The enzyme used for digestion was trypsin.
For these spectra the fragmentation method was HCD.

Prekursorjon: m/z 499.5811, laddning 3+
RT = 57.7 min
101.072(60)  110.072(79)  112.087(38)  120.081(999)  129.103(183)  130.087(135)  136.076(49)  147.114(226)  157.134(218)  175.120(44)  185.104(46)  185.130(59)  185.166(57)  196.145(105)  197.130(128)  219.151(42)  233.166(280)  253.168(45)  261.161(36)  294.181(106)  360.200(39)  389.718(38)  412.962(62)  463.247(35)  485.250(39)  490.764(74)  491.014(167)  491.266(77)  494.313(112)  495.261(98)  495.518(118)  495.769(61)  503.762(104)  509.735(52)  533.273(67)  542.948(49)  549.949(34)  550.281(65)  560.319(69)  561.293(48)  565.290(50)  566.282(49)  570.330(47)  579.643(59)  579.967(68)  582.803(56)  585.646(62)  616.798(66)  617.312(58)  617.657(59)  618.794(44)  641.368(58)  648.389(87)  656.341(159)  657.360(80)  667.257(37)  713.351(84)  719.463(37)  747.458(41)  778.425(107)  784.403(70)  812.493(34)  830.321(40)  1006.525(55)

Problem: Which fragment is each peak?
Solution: immonium H 110.072, immonium F 120.081, y1-H2O 129.103, y1-NH3 130.087, immonium Y 136.076, y1 147.114, a2 233.166, b2 261.161, y2 294.181, y6^2 389.718, HAYI internal 485.250, AYIF internal 495.261, y8^2 503.762, y4 570.330, y10^2 618.794, y5 641.368, PMHAYI internal 713.351, y6 778.425, y8 1006.525

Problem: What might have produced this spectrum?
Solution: FIDDPMHAYIFK, very strong

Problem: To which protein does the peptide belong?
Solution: Ubiquinone biosynthesis protein COQ4, mitochondrial (COQ4, O13525), residues 193 to 204.

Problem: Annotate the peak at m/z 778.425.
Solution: The ion observed at m/z 778.425 is y6. It represents the last 6 residues (HAYIFK), charge 1+.

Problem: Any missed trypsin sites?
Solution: The peptide contains none.

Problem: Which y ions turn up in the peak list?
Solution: y1, y2, y4, y5, y6, y8 and y10.